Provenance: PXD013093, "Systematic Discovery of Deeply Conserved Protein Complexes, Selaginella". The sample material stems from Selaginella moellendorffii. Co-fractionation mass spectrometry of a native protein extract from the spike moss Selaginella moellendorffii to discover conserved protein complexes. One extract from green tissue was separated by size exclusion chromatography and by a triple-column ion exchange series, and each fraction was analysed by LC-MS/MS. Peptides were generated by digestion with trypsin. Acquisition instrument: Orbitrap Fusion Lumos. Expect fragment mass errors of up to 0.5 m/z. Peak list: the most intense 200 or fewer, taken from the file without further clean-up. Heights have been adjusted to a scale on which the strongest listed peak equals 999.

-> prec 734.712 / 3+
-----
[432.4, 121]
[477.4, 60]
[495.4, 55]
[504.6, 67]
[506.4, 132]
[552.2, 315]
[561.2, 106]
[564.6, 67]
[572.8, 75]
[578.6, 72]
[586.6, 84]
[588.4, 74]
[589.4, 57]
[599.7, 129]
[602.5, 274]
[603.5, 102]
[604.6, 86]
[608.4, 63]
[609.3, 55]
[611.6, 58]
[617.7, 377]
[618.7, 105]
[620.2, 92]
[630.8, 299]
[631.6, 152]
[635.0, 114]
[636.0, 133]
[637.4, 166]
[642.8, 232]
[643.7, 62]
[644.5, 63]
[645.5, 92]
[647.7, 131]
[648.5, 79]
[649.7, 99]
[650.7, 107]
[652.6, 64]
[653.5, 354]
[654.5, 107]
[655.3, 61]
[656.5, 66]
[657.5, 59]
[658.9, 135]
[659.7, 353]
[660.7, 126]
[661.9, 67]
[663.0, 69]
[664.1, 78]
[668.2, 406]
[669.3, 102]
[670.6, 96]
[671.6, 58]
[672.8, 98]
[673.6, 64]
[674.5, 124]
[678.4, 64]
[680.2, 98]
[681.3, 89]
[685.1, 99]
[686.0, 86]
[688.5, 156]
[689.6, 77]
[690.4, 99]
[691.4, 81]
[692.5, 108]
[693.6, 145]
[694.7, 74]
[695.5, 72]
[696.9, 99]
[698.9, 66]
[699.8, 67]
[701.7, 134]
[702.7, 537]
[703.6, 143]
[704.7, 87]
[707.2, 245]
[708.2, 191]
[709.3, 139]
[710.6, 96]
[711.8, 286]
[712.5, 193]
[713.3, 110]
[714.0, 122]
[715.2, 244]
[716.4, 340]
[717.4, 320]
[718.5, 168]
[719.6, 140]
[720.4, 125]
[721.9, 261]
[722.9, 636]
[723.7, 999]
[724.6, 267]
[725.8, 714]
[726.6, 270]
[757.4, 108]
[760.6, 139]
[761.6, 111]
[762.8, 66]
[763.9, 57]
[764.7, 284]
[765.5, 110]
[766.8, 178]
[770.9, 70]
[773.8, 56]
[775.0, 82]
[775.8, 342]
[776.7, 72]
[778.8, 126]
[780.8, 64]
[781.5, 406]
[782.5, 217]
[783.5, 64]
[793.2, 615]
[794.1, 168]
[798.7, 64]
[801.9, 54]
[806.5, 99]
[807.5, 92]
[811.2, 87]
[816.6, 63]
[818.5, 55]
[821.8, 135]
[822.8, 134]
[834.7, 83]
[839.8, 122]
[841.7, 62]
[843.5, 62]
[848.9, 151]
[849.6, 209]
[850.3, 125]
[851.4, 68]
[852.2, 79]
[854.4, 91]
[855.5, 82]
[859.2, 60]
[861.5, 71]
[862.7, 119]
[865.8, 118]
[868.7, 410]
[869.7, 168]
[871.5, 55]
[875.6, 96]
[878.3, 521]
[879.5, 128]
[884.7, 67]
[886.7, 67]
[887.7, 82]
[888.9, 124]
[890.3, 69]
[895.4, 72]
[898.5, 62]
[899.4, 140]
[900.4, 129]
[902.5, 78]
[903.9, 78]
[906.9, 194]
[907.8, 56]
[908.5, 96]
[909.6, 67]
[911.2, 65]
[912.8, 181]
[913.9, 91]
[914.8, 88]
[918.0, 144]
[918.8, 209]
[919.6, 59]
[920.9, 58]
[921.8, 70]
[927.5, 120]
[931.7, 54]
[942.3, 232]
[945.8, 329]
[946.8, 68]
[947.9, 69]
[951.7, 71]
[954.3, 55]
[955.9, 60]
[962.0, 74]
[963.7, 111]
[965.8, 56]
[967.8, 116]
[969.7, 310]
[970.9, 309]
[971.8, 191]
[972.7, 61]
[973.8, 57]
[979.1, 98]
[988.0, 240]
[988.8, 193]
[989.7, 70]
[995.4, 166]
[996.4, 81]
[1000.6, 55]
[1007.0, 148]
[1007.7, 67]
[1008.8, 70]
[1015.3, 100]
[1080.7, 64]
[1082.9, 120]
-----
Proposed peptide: LHVPPQYATLLTSGAFDESR
Conf.: confident, 99%
Calculated mass: 2201.1117 Da
Matched intensity: 14%
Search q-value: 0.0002
Fragment annotation:
506.4 y4
552.2 b10-H2O^2
561.2 b10^2
617.7 b11^2
653.5 y5
654.5 y5 isotope
668.2 b12^2
711.8 b13^2
775.8 b15^2
781.5 y7
782.5 y7 isotope
868.7 y8
869.7 y8 isotope
969.7 y9
1007.7 b9